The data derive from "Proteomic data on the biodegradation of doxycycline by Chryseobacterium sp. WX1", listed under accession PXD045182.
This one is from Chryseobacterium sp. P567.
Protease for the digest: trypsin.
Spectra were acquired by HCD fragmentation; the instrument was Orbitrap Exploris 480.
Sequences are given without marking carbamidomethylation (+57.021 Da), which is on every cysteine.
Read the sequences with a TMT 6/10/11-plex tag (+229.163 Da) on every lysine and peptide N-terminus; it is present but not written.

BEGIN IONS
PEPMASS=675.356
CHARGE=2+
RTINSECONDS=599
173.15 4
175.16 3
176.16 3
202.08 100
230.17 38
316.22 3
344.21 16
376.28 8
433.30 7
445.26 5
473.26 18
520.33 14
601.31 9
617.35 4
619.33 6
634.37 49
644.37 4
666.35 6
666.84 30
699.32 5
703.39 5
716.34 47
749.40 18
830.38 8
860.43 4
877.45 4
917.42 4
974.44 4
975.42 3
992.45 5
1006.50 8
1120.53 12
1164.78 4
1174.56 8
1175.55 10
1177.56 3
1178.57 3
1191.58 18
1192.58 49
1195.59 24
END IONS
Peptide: NEQN[Deamidated]NSGK 99%
Mods: deamidation on N4 | Formula: C49[13C]8H94N14[15N]2O21 | Calculated mass: 1348.6989 Da | Explained intensity: 54% | Bond coverage: 7 of 7 | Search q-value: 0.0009 | Measured neutral mass: 1348.697 Da | Order taken from the database: none
Identified fragments: [(376.28, "y1"), (433.30, "y2"), (520.33, "y3"), (634.37, "y4"), (749.40, "y5"), (877.45, "y6"), (1006.50, "y7"), (344.21, "b1"), (473.26, "b2"), (601.31, "b3"), (716.34, "b4"), (830.38, "b5"), (917.42, "b6"), (974.44, "b7"), (617.35, "y4-NH3"), (860.43, "y6-NH3"), (699.32, "b4-NH3"), (316.22, "a1"), (445.26, "a2"), (666.35, "parent-H2O^2+"), (666.84, "parent-NH3^2+"), (230.17, "cleaved tag")]